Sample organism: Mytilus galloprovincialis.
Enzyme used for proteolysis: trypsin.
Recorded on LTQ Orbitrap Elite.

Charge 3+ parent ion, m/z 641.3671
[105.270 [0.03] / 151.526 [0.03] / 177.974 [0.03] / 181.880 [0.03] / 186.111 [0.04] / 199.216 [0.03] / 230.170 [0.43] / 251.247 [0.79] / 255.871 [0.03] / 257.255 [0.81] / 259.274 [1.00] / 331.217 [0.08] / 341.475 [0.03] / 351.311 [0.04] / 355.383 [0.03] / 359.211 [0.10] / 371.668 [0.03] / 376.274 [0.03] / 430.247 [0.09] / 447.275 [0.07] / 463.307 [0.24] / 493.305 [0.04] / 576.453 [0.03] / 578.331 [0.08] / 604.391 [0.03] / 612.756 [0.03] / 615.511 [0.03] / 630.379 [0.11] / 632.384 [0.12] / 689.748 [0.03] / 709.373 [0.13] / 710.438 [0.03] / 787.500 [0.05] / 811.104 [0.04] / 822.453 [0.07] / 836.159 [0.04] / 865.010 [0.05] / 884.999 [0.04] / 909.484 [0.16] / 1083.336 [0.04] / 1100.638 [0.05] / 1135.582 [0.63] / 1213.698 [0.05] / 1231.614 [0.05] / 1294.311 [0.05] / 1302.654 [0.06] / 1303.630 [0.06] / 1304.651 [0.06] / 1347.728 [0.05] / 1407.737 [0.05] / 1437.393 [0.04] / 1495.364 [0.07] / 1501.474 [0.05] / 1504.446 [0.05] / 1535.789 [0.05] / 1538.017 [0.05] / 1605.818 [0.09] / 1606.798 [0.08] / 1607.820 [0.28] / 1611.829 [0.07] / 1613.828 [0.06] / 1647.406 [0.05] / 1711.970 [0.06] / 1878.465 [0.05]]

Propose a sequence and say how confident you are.
#1 [+229.1629]-EAK[+229.1629]PESLMDSK[+229.1629] (0.99)

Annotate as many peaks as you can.
376.274 y1
463.307 y2
578.331 y3
709.373 y4
822.453 y5
909.484 y6
1135.582 y8
359.211 b1
430.247 b2
787.500 b3
1100.638 b6
1213.698 b7
331.217 a1
230.170 intact tag

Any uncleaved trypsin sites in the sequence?
Count: 0.

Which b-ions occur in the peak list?
b1, b2, b3, b6 and b7.